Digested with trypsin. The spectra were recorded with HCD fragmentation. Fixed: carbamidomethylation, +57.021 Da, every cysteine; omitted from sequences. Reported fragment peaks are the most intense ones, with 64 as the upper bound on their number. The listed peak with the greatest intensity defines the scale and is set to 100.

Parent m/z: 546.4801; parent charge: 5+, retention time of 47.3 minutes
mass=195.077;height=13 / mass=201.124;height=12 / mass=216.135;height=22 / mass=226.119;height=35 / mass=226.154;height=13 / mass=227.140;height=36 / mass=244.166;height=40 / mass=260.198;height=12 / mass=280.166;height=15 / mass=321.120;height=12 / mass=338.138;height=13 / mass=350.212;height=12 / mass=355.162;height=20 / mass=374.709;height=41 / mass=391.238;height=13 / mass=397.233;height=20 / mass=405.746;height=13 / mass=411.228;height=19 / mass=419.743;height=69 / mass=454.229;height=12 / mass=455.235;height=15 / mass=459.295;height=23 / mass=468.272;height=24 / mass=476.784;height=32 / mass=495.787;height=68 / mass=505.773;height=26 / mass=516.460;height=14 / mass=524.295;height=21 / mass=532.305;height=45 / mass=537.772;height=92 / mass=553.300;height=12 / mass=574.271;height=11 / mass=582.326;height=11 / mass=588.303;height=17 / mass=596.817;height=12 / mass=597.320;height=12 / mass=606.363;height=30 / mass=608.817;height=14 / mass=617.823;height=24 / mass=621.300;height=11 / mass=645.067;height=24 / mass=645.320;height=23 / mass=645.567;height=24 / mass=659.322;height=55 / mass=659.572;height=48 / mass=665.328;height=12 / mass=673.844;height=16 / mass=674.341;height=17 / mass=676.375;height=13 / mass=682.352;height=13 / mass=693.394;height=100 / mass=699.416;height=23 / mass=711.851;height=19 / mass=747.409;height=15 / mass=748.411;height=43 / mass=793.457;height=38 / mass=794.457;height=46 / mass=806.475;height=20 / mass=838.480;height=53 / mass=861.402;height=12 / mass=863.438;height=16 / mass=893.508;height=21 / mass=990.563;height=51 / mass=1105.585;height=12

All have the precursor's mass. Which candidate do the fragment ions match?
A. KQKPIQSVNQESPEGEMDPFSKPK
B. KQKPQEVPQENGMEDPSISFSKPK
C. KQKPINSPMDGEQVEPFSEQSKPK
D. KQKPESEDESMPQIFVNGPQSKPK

The peptide is KQKPQEVPQENGMEDPSISFSKPK (B).

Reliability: secure, 99%
Peak annotations: 201.124 internal SI | 216.135 internal SK | 226.119 internal PQ | 226.154 y2-H2O | 227.140 y2-NH3 | 244.166 y2 | 280.166 b7^3 | 355.162 internal PQE | 411.228 b7-NH3^2 | 419.743 b7^2 | 454.229 internal PQEV | 455.235 b12^3 | 459.295 y4 | 468.272 b8^2 | 495.787 y9^2 | 532.305 b9^2 | 553.300 y10^2 | 588.303 b10-NH3^2 | 596.817 b10^2 | 597.320 b10^2 isotope | 606.363 y5 | 608.817 y11-H2O^2 | 617.823 y11^2 | 645.320 b11-NH3^2 | 673.844 b12-NH3^2 | 674.341 y12-H2O^2 | 676.375 y6-NH3 | 682.352 b12^2 | 693.394 y6 | 711.851 y13^2 | 806.475 y7 | 838.480 b7 | 861.402 b15-NH3^2 | 893.508 y8 | 990.563 y9 | 1105.585 y10